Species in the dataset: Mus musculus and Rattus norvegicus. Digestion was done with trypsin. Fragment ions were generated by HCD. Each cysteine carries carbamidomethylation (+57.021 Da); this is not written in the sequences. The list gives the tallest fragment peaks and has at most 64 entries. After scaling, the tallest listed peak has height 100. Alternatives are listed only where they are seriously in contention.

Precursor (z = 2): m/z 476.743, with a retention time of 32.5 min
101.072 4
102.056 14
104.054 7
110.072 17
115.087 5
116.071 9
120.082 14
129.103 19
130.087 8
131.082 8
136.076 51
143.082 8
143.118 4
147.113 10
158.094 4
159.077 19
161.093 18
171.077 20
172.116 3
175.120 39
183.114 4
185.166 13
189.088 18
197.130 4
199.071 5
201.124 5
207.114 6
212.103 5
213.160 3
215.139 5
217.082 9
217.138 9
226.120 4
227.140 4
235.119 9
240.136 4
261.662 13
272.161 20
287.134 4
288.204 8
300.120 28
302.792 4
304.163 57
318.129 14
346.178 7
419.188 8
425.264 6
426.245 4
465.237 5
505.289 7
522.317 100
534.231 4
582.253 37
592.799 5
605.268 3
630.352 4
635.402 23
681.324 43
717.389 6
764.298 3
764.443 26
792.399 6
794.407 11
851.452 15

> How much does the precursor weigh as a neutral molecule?
951.471 Da [(m/z − 1.00728) × 2].

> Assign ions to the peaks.
175.120 y1, 304.163 y2, 419.188 y3, 582.253 y4, 681.324 y5, 794.407 y6, 159.077 b2, 272.161 b3, 158.094 y1-NH3, 287.134 y2-NH3, 131.082 a2, 102.056 immonium E, 136.076 immonium Y

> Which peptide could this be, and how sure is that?
TGLVYDER
How sure: 0.99
Could also be: none found
Looks chimeric with: TSELPHLR, 2+, precursor 476.77. Ions: 189.088 b2, 288.204 y2, 318.129 b3, 425.264 y3, 522.317 y4, 635.402 y5, 764.443 y6